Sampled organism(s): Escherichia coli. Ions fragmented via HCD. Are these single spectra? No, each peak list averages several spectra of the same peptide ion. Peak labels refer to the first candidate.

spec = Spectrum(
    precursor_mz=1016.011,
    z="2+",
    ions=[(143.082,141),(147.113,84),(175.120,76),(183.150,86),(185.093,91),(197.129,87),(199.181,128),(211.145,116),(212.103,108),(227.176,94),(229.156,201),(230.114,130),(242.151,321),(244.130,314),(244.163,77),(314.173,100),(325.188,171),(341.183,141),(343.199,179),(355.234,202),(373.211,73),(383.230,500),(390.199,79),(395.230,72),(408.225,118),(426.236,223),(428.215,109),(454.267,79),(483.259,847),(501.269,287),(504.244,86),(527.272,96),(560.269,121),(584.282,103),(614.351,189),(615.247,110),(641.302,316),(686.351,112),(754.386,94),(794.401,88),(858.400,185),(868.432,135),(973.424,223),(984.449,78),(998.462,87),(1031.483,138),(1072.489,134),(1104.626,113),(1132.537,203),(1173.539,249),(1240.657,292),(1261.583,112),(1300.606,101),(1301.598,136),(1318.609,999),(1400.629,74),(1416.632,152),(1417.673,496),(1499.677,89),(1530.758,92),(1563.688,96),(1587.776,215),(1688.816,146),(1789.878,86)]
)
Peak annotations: y1 +K (147.113), y3 +NE (390.199), y5 +GH (584.282), y6 +G (641.302), y7 +I (754.386), y8 +N (868.432), y9 +Y (1031.483), y10 +T (1132.537), y11 +E (1261.583), y12 +G (1318.609), y13 +V (1417.673), y14 +L (1530.758), y15 +G (1587.776), y15++ (794.401), y16 +T (1688.816), y17 +T (1789.878), b1 +(carb)-V (143.082), b2 +V (242.151), b3 +T (343.199), b5 +TG (501.269), b6 +L (614.351), y12-H2O (1300.606), b3-H2O (325.188), b4-H2O (426.236), b5-H2O (483.259), int TTGL (373.211), y12-H2O isotope (1301.598)
Peptide call: (carb)-VVTTGLVGETYNIGGHNEK (prob. 0.99)
PTMs: carbamylation on the N-terminus
Molecular formula: C87H139N25O31